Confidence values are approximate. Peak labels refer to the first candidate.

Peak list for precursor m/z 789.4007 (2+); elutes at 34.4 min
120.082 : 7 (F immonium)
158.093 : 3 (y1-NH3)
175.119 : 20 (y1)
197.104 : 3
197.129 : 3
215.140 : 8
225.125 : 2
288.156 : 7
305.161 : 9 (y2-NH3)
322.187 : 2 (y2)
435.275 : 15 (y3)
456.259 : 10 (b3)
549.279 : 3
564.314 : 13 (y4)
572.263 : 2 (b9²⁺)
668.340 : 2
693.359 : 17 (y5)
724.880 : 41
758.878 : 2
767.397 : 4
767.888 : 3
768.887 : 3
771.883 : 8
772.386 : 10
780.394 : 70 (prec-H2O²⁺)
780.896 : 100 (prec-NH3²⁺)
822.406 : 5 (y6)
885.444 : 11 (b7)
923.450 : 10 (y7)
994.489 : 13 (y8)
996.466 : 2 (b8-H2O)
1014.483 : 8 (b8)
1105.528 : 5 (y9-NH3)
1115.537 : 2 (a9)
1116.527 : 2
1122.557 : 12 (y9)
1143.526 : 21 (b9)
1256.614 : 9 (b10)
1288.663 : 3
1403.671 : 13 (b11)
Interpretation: [+42.0106]-RTRQATEEELFR
How sure: 0.90
Monoisotopic mass: 1576.7958 Da | Intensity explained: 78% | Taxon: Homo sapiens | Precursor neutral mass: 1576.787 Da | Residues whose order the peaks leave open: R1-R3

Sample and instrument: This sample is of Homo sapiens origin. Fragmentation = HCD.